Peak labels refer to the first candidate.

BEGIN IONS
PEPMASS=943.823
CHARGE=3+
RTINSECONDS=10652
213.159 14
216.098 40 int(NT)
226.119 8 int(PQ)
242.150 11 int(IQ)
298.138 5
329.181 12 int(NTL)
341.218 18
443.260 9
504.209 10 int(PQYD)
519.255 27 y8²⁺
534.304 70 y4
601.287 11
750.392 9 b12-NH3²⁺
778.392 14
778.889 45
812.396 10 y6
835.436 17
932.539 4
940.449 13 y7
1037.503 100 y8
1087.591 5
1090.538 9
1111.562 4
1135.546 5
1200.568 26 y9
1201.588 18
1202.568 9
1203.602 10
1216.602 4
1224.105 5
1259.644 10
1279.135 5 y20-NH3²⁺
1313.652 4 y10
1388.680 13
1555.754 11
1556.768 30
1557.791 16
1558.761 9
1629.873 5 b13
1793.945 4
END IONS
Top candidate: [Carbamyl]-VIQYTKFHLQNTLYPQYDPVYR, 0.55 / VIQYTK[Carbamyl]FHLQNTLYPQYDPVYR, 0.35
From protein: Nipped-B-like protein (NIPBL, Q6KC79) | Residues: 1336-1357 | Taxon: Homo sapiens | Neutral mass: 2828.447 Da

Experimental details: The sample analysed here came from Homo sapiens. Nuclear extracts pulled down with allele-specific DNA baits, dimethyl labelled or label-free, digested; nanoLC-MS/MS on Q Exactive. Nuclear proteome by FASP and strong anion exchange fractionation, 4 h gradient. Conditions of this sample: strain: LoVo. Peptides were generated by digestion with trypsin. Fragmentation used: HCD.